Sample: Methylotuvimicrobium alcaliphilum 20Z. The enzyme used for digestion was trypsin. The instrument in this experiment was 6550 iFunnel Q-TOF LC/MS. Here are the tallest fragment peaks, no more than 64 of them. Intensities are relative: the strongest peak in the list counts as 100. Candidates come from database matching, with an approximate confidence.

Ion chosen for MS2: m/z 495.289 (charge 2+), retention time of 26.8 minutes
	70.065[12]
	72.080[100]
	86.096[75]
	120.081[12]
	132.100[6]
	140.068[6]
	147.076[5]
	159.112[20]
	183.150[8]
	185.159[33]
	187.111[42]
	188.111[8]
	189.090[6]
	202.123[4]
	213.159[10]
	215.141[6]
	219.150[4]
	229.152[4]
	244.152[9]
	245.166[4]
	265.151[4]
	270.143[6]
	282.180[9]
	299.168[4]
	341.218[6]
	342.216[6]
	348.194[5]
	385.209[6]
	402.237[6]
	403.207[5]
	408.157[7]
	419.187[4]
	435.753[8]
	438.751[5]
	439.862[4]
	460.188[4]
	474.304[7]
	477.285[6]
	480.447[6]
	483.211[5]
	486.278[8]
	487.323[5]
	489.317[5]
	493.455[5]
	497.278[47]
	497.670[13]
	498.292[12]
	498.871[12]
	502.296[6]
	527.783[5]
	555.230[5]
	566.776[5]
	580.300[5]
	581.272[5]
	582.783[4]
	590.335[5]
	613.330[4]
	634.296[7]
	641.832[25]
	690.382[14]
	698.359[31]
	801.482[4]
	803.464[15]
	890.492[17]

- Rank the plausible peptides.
  VSLTFTPPK
Reliability: strong, 90%

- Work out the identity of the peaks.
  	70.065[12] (imm(P))
	72.080[100] (imm(V))
	86.096[75] (imm(L/I))
	120.081[12] (imm(F))
	132.100[6] (unknown)
	140.068[6] (unknown)
	147.076[5] (unknown)
	159.112[20] (a2)
	183.150[8] (unknown)
	185.159[33] (unknown)
	187.111[42] (unknown)
	188.111[8] (unknown)
	189.090[6] (unknown)
	202.123[4] (unknown)
	213.159[10] (unknown)
	215.141[6] (int. LT)
	219.150[4] (unknown)
	229.152[4] (unknown)
	244.152[9] (unknown)
	245.166[4] (unknown)
	265.151[4] (unknown)
	270.143[6] (unknown)
	282.180[9] (b3-H2O)
	299.168[4] (unknown)
	341.218[6] (y3)
	342.216[6] (unknown)
	348.194[5] (unknown)
	385.209[6] (unknown)
	402.237[6] (y7^2)
	403.207[5] (unknown)
	408.157[7] (unknown)
	419.187[4] (unknown)
	435.753[8] (unknown)
	438.751[5] (unknown)
	439.862[4] (unknown)
	460.188[4] (unknown)
	474.304[7] (unknown)
	477.285[6] (unknown)
	480.447[6] (unknown)
	483.211[5] (unknown)
	486.278[8] (p-H2O^2)
	487.323[5] (unknown)
	489.317[5] (unknown)
	493.455[5] (unknown)
	497.278[47] (unknown)
	497.670[13] (unknown)
	498.292[12] (unknown)
	498.871[12] (unknown)
	502.296[6] (unknown)
	527.783[5] (unknown)
	555.230[5] (unknown)
	566.776[5] (unknown)
	580.300[5] (unknown)
	581.272[5] (unknown)
	582.783[4] (unknown)
	590.335[5] (unknown)
	613.330[4] (unknown)
	634.296[7] (unknown)
	641.832[25] (unknown)
	690.382[14] (y6)
	698.359[31] (unknown)
	801.482[4] (unknown)
	803.464[15] (y7)
	890.492[17] (y8)

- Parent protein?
  Copper-repressible polypeptide (corA, G4T0A5), residues 184 to 192.

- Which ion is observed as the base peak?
  m/z 72.080 is imm(V): the immonium ion of valine.

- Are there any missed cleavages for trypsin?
  Zero missed sites.